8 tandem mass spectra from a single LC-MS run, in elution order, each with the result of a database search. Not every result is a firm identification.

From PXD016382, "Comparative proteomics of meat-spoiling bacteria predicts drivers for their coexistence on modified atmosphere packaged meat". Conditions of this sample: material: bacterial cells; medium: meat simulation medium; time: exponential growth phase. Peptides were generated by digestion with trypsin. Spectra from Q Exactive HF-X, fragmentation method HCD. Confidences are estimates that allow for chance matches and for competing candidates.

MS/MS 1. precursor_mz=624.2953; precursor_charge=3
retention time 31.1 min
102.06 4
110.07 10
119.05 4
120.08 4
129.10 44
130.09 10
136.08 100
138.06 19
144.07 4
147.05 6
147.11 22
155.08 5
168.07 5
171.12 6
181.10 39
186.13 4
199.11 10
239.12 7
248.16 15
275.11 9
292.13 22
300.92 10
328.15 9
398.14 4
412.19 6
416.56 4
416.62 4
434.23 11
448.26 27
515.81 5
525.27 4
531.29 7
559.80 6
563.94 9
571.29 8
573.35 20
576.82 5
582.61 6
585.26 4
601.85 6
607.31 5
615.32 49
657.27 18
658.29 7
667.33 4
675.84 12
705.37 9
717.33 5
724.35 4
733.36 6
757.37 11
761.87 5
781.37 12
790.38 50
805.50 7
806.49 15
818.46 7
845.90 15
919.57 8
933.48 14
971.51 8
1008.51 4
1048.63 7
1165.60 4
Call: YQGGN[+0.9840]NAGHTIWHGETK (highly likely)
Mods: deamidation on N5 | Mass error: +13.2 ppm | Cleavages seen: 10 of 16 | Protein match: Adenylosuccinate synthetase (purA, A0A9Q3XTU7) | Precursor neutral mass: 1869.864 Da
Matched peaks: y1 147.11 | y2 248.16 | y4 434.23 | y5 571.29 | y6 757.37 | y8 971.51 | y12²⁺ 675.84 | y13²⁺ 733.36 | y14²⁺ 761.87 | y15²⁺ 790.38 | b2 292.13 | y1-H2O 129.10 | y1-NH3 130.09 | y12-NH3²⁺ 667.33 | y13-H2O²⁺ 724.35 | y15-H2O²⁺ 781.37 | y16-NH3²⁺ 845.90 | b2-NH3 275.11 | internal HT 239.12 | immonium E 102.06 | immonium H 110.07 | immonium Y 136.08

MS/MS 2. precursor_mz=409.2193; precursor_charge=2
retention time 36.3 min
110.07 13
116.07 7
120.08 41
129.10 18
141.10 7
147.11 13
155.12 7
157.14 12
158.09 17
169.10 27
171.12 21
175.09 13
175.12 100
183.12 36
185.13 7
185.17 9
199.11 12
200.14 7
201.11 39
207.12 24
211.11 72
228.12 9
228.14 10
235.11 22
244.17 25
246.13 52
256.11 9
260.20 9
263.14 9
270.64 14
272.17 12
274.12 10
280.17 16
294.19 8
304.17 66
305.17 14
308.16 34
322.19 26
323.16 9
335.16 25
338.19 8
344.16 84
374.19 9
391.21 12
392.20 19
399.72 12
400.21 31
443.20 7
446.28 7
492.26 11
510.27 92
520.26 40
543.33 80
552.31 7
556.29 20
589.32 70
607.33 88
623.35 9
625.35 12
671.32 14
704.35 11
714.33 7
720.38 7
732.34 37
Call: LN[-17.0265]PTSFR (more likely than not)
Precursor neutral mass: 816.424 Da
Matched peaks: y1 175.12 | y2 322.19 | y4 510.27 | y5 607.33 | y5²⁺ 304.17 | y6 704.35 | b2 211.11 | b3 308.16 | y1-NH3 158.09 | y2-NH3 305.17 | y3-NH3 392.20 | y4-H2O 492.26 | y5-H2O 589.32 | y6-NH3²⁺ 344.16 | a2 183.12 | a3 280.17 | p-H2O²⁺ 400.21 | internal PT-CO 171.12 | internal PT 199.11 | internal SF-CO 207.12 | internal SF 235.11 | immonium F 120.08

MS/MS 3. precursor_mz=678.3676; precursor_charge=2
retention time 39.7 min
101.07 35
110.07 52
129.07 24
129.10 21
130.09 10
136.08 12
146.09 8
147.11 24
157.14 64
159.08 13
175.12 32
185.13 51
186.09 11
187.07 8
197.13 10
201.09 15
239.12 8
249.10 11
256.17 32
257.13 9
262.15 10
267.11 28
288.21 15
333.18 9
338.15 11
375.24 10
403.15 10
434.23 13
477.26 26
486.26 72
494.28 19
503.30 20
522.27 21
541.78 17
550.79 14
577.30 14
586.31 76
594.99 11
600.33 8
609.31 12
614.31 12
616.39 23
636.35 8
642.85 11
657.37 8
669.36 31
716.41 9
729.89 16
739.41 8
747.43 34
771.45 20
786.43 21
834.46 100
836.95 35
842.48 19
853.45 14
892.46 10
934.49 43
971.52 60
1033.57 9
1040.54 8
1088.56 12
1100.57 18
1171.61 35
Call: AIAEHSMIQLSR (almost certain)
Mods: none | Mass error: +13.2 ppm | Cleavages seen: 11 of 11 | Precursor neutral mass: 1354.721 Da
Matched peaks: y1 175.12 | y2 262.15 | y3 375.24 | y4 503.30 | y5 616.39 | y6 747.43 | y7 834.46 | y8 971.52 | y8²⁺ 486.26 | y9 1100.57 | y9²⁺ 550.79 | y10 1171.61 | y10²⁺ 586.31 | y11²⁺ 642.85 | b2 185.13 | b3 256.17 | b5 522.27 | b6 609.31 | y8-H2O²⁺ 477.26 | y9-H2O²⁺ 541.78 | y10-H2O²⁺ 577.30 | a2 157.14 | a5 494.28 | p-H2O²⁺ 669.36 | internal AE 201.09 | internal EH-CO 239.12 | internal EH-H2O 249.10 | internal EH 267.11 | internal AEH 338.15 | immonium Q 101.07 | immonium H 110.07

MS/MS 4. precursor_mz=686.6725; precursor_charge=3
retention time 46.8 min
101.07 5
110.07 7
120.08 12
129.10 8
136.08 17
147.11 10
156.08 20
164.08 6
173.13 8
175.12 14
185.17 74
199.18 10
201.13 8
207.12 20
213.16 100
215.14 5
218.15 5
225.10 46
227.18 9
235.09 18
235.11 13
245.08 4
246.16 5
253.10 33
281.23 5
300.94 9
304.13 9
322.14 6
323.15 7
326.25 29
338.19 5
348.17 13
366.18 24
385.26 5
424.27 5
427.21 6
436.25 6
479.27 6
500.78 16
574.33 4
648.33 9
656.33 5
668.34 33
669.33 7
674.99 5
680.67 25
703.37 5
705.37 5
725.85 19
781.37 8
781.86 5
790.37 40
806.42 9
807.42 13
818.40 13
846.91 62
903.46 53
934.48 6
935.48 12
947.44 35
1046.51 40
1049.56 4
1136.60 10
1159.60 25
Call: N[+0.9840]HLIEDGYDEAMGARPLR (almost certain)
Mods: deamidation on N1 | Mass error: +15.5 ppm | Cleavages seen: 10 of 17 | Precursor neutral mass: 2056.996 Da
Matched peaks: y1 175.12 | y3 385.26 | y8²⁺ 436.25 | y9²⁺ 500.78 | y12²⁺ 668.34 | y13²⁺ 725.85 | y14²⁺ 790.37 | y15²⁺ 846.91 | y16²⁺ 903.46 | y17³⁺ 648.33 | b2 253.10 | b3 366.18 | b4 479.27 | y14-H2O²⁺ 781.37 | y14-NH3²⁺ 781.86 | b2-H2O 235.09 | b3-H2O 348.17 | a2 225.10 | a3 338.19 | p-H2O³⁺ 680.67 | internal LI-CO 199.18 | internal LI 227.18 | internal ED 245.08 | immonium H 110.07 | immonium Y 136.08

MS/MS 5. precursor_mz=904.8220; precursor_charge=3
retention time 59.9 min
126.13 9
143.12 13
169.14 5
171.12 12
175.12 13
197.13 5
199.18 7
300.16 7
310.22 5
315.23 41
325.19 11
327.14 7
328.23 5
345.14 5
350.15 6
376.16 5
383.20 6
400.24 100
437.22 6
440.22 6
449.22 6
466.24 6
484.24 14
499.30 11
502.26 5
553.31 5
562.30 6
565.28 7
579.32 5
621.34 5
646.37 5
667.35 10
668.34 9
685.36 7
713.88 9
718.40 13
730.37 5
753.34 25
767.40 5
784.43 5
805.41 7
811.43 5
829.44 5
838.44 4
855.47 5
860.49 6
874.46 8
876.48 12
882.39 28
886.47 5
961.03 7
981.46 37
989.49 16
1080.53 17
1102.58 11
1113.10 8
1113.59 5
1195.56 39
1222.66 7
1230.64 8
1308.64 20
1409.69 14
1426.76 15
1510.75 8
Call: ENTLNIVALDTTPVQIDNNFVPQR at M+1 (almost certain)
Mods: none | Cleavages seen: 13 of 23 | Precursor neutral mass: 2711.444 Da (M+1 peak)
Matched peaks: y1 175.12 | y3 400.24 | y4 499.30 | y5 646.37 | y7 874.46 | y8 989.49 | y9 1102.58 | y10 1230.64 | y12 1426.76 | y12²⁺ 713.88 | b3 345.14 | b6 685.36 | b7 784.43 | b8 855.47 | b3-H2O 327.14 | b4-H2O 440.22 | b6-H2O 667.35 | b6-NH3 668.34 | b7-NH3 767.40 | b8-NH3 838.44 | internal ALD 300.16 | internal PVQ 325.19 | internal PVQID 553.31

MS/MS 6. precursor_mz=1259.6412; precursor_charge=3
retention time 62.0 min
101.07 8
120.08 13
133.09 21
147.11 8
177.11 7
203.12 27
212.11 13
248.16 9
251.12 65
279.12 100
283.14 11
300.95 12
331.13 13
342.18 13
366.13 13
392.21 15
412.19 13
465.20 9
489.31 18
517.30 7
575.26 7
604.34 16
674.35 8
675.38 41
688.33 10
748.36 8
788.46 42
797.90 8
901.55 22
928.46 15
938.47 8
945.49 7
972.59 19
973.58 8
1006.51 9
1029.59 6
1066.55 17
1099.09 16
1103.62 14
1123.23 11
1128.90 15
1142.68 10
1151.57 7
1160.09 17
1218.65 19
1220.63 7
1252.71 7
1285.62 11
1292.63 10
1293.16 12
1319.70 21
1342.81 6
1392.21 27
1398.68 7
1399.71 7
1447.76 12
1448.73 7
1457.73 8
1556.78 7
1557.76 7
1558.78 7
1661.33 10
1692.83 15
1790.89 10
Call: FMLPNAEYLIHQPM[+15.9949]GGAVGGTQQTDMAIIADQLTK at M+1 (almost certain)
Mods: oxidation on M14 | Cleavages seen: 19 of 34 | Precursor neutral mass: 3775.902 Da (M+1 peak)
Matched peaks: y1 147.11 | y2 248.16 | y4 489.31 | y5 604.34 | y6 675.38 | y7 788.46 | y8 901.55 | y9 972.59 | y10 1103.62 | y11 1218.65 | y12 1319.70 | y13 1447.76 | y17 1790.89 | y18²⁺ 945.49 | y23²⁺ 1160.09 | y25²⁺ 1292.63 | y32²⁺ 1692.83 | y32³⁺ 1128.90 | b2 279.12 | b3 392.21 | b6 674.35 | b12 1457.73 | y14-NH3 1558.78 | y23-NH3²⁺ 1151.57 | a2 251.12 | internal PN 212.11 | internal PNA 283.14 | internal PNAE 412.19 | internal PNAEY 575.26 | immonium Q 101.07 | immonium F 120.08

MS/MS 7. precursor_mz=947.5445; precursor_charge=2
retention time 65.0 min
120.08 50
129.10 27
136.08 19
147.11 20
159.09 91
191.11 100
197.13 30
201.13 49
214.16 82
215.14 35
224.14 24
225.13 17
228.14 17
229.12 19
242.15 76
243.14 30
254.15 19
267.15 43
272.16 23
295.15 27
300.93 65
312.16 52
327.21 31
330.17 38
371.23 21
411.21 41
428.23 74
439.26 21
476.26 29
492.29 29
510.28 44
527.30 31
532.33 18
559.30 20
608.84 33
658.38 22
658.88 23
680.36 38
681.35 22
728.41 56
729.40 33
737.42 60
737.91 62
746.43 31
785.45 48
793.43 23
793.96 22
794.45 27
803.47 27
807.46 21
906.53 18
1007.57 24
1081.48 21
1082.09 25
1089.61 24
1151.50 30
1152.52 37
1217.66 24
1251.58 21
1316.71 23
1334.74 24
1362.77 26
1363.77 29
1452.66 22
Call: unassigned
Precursor neutral mass: 1893.074 Da

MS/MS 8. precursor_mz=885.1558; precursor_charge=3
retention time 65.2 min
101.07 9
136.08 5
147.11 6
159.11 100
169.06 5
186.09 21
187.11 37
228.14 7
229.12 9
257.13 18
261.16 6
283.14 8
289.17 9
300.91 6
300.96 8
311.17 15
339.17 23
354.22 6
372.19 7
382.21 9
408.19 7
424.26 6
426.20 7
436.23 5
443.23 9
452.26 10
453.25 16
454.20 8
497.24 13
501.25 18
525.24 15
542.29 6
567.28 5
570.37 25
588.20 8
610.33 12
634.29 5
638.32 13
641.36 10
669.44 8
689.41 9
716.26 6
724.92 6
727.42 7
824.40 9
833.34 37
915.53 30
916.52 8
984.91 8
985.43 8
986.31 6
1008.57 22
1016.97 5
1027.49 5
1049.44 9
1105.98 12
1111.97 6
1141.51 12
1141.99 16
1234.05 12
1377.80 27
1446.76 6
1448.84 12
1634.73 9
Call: AD[-18.0106]ADGLIWPANVAPFDVHIVPVNIK (less likely)
Precursor neutral mass: 2652.446 Da
Matched peaks: y1 147.11 | y5 570.37 | y6 669.44 | y12 1377.80 | y12²⁺ 689.41 | y13 1448.84 | y13²⁺ 724.92 | y17²⁺ 915.53 | y18²⁺ 1008.57 | b2 169.06 | b6 525.24 | b7 638.32 | b8 824.40 | a6 497.24 | internal PAN 283.14 | internal PVN 311.17 | internal PANV 382.21 | internal PVNI 424.26 | internal PANVA 453.25